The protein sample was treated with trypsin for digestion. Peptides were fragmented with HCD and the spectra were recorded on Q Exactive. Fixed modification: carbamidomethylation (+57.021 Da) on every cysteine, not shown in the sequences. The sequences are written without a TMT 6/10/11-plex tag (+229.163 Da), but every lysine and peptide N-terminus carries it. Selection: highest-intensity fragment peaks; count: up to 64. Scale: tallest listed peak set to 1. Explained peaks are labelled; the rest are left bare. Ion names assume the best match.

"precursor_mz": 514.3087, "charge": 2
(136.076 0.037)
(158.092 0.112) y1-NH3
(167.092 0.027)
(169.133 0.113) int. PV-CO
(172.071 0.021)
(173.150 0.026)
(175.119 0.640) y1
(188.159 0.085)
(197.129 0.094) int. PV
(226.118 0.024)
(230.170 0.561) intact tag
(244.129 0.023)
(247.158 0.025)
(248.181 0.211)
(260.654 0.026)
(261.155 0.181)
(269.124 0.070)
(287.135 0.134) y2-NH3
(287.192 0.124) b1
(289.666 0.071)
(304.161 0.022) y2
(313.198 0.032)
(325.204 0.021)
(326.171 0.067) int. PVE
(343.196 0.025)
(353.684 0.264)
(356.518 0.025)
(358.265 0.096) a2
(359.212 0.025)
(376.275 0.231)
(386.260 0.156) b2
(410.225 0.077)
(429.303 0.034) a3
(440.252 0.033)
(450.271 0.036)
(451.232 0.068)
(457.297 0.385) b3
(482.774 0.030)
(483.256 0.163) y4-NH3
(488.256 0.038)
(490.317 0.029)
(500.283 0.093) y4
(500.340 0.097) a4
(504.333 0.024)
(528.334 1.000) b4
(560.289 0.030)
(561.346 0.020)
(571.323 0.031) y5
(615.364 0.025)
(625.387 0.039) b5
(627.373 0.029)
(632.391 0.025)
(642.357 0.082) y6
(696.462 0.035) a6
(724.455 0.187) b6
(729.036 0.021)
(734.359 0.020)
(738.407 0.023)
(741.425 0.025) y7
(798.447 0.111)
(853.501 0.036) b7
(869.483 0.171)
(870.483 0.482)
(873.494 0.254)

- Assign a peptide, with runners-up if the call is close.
  GVAAPVER 99%

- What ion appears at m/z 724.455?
  The annotation at m/z 724.455 is b6, which stands for the first 6 residues (GVAAPV), charge 1+.